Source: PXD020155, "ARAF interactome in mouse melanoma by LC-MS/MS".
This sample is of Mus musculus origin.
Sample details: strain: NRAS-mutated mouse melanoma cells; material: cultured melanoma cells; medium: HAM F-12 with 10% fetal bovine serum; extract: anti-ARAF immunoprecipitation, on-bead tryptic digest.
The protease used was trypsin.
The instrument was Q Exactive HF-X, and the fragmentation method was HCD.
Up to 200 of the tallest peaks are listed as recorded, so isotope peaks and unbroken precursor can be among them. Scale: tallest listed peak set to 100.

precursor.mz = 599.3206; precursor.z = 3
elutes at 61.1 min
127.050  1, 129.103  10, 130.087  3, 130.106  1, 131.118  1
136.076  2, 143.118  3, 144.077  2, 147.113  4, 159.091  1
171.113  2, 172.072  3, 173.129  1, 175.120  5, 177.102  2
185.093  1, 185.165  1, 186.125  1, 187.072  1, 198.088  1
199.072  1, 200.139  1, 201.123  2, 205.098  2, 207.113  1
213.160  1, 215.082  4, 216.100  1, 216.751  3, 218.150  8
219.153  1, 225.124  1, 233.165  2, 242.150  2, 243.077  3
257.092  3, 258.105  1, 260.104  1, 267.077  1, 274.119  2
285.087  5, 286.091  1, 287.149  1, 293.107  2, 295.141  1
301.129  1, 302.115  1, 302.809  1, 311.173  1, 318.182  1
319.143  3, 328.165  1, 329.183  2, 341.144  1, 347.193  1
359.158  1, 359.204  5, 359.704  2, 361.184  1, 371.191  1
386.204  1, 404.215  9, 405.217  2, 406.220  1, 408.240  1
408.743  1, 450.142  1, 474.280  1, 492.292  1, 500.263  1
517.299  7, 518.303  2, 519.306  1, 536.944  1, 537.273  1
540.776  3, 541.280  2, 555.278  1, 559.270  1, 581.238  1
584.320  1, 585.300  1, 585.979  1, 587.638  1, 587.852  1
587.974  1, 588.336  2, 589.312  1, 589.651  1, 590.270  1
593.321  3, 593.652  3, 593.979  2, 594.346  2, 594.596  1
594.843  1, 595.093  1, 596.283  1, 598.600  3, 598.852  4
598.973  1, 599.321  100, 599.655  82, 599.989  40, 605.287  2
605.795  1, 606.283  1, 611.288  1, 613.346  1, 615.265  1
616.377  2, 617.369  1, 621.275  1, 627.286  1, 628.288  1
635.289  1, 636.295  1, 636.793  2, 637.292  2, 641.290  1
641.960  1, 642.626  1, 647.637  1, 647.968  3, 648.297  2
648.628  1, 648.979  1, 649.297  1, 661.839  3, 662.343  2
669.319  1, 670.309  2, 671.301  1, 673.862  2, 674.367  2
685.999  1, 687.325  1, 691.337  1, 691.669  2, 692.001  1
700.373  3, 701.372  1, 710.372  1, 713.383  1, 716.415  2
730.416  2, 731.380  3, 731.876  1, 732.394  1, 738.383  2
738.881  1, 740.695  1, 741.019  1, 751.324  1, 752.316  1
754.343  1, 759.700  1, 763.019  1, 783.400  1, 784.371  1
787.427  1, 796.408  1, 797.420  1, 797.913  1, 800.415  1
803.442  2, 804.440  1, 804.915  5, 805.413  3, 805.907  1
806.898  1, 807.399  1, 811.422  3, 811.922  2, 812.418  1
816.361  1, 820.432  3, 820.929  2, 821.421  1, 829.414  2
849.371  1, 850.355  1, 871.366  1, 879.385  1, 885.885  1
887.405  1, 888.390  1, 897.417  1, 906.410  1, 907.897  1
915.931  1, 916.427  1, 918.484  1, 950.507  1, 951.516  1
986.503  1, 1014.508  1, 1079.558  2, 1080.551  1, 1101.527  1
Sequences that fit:
#1 GLFRLESFESLRGER: 99%
PTMs: none | Molecular formula: C79H126N24O24 | Intensity explained: 56% | Organism: Mus musculus | Order taken from the database: G1-L2, L5-E6, S10-R12, G13-E14
Ion assignments:
ion	m/z
a2	143.118
b2	171.113
y1	175.120
b3	318.182
y6^2	359.204
y6^2 iso1	359.704
y3	361.184
b4	474.280
y4-17	500.263
y9^2	540.776
y9^2 iso1	541.280
parent-18^3	593.321
parent-17^3	593.652
parent^3	599.321
parent^3 iso1	599.655
parent^3 iso2	599.989
y5-17	613.346
y11^2	661.839
y11^2 iso1	662.343
y6-17	700.373
y6-17 iso1	701.372
b6	716.415
y12-17^2	731.380
y12-17^2 iso1	731.876
b13-17^2	738.383
b13-17^2 iso1	738.881
b7	803.442
b7 iso1	804.440
y13-17^2	804.915
y13-17^2 iso1	805.413
b14^2	811.422
b14^2 iso1	811.922
b14^2 iso2	812.418
y7-17	829.414
b8	950.507
b8 iso1	951.516
b9	1079.558